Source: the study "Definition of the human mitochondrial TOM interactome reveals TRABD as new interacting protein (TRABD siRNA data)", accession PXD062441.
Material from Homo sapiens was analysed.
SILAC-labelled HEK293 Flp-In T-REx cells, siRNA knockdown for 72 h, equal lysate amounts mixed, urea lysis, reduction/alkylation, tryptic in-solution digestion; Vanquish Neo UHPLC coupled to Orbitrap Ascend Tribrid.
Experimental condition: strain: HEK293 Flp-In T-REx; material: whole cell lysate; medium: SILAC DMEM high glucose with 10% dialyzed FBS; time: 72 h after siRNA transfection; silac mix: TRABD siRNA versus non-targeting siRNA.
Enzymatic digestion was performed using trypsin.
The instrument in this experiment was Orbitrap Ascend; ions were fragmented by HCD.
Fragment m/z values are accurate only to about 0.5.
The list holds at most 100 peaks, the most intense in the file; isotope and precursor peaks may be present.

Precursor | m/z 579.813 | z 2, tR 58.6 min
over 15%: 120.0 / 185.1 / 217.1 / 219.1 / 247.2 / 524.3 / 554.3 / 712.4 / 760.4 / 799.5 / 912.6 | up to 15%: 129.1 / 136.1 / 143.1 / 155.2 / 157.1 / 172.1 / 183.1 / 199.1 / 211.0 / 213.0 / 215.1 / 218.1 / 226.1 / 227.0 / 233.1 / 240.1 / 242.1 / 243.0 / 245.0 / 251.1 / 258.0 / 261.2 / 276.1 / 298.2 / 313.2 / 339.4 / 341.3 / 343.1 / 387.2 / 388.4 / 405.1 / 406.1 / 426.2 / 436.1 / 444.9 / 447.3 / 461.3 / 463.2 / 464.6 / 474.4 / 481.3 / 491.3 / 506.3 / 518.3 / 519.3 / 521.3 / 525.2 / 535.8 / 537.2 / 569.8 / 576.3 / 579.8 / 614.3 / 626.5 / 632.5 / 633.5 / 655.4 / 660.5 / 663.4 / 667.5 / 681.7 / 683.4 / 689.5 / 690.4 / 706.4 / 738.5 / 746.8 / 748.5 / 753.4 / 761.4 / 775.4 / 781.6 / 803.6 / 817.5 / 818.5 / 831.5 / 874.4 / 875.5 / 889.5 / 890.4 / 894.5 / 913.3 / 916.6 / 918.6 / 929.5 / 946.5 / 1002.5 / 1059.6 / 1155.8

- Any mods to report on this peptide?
  Yep: a heavy SILAC label on R10.

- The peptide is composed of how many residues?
  Residue count: 10.

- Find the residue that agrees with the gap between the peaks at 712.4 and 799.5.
  Between the peaks lies a gap of 87.1, matching serine (S), for which the residue mass is 87.0.

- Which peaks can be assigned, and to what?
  {"185.1": "y1", "298.2": "y2", "524.3": "y4", "655.4": "y5", "712.4": "y6", "799.5": "y7", "912.6": "y8", "1059.6": "y9", "247.2": "b2", "447.3": "b4", "506.3": "y4-H2O", "894.5": "y8-H2O", "219.1": "a2", "946.5": "a9", "120.0": "immonium F", "525.2": "y4 M+1"}

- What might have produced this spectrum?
  * VFLSGMPELR[Label:13C(6)15N(4)] | firm, 99%

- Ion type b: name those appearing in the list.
  b2 and b4.

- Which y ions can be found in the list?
  y1, y2, y4, y5, y6, y7, y8 and y9.

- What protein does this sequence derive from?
  AP-1 complex subunit mu-2 (AP1M2, Q9Y6Q5), residues 202 to 211; the same sequence is also encoded elsewhere (other genes: 1).